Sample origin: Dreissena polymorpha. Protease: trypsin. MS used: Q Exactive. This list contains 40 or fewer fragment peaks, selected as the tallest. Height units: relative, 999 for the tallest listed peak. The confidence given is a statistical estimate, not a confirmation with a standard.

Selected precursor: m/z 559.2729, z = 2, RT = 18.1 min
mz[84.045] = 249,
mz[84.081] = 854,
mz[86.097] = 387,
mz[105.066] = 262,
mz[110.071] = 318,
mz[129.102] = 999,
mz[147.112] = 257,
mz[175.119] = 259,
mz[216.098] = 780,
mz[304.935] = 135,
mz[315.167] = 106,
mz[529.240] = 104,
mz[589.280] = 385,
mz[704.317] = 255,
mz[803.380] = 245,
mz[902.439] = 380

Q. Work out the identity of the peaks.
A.
175.12 y1 +R
589.28 y5
704.32 y6 +D
803.38 y7 +V
902.44 y8 +V
216.10 b2 +SQ
315.17 b3 +V
84.05 Q-NH3 immonium
110.07 H immonium

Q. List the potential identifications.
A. SQVVDYGHGR - secure, 99%

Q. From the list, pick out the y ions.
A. y1, y5, y6, y7 and y8.